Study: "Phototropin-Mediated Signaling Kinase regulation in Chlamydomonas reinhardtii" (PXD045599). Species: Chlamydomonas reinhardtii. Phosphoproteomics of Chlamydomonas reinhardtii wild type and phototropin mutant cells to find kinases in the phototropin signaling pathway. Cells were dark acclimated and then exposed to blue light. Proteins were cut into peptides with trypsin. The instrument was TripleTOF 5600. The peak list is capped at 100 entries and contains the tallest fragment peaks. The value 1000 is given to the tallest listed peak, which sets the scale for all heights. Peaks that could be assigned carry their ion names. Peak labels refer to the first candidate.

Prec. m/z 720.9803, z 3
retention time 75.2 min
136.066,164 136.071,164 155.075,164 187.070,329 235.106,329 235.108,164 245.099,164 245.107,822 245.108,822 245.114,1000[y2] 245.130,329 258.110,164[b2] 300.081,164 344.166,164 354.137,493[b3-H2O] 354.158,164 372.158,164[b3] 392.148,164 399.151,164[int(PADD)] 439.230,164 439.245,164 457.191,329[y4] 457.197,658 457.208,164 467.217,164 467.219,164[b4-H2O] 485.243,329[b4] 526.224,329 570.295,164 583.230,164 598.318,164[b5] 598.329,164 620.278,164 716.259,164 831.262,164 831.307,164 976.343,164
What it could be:
- EQNLIPADDSDDDYIPDPE: 0.90
Modified residues: none | Precursor mass error: +8.0 ppm | Matched intensity: 30% | Cleavages seen: 6 of 18 | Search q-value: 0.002 | Source protein: Uncharacterized protein (CHLRE_05g233050v5, A8JG73) | Position in protein: 156-174 | Organism: Chlamydomonas reinhardtii | Measured neutral mass: 2159.919 Da